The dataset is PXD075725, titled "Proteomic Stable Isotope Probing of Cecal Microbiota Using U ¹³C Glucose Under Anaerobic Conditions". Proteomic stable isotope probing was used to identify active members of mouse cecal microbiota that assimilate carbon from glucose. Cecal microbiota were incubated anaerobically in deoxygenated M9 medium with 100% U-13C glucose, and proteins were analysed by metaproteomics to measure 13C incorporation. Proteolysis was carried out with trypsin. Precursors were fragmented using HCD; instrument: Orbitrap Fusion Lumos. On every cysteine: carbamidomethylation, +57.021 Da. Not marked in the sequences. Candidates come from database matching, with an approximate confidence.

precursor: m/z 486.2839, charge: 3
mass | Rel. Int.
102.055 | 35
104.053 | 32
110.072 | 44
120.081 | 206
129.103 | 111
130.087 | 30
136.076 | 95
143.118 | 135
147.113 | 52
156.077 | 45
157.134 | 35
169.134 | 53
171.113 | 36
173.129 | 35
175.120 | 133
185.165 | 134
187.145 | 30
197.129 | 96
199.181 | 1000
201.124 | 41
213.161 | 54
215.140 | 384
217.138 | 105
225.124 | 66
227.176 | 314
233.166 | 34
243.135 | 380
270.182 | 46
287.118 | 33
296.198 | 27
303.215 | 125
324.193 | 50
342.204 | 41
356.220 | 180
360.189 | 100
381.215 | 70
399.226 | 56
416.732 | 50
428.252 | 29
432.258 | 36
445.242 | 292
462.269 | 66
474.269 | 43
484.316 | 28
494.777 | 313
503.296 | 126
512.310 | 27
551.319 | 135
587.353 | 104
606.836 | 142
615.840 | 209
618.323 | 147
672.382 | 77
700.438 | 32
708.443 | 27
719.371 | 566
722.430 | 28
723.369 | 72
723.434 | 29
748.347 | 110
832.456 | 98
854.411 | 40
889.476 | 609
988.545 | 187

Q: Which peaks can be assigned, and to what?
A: 175.120 y1; 303.215 y2; 432.258 y3; 503.296 y4; 618.323 y5; 719.371 y6; 360.189 y6^2+; 832.456 y7; 416.732 y7^2+; 889.476 y8; 445.242 y8^2+; 988.545 y9; 494.777 y9^2+; 551.319 y10^2+; 615.840 y11^2+; 672.382 y12^2+; 227.176 b2; 356.220 b3; 606.836 y11-H2O^2+; 199.181 a2; 143.118 internal GI-CO; 171.113 internal GI; 185.165 internal LV-CO; 187.145 internal IT-CO; 197.129 internal IT-H2O; 213.161 internal LV; 215.140 internal IT; 225.124 internal LE-H2O; 243.135 internal LE; 270.182 internal LVG; 324.193 internal ELV-H2O; 342.204 internal ELV; 399.226 internal ELVG; 102.055 imm. E

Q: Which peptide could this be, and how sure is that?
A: LLELVGITDAEKR (0.99)

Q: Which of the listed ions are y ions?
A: y1, y2, y3, y4, y5, y6, y7, y8, y9, y10, y11 and y12.

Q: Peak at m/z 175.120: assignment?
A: Assignment for m/z 175.120: y1, i.e. the last residue (R), charge 1+.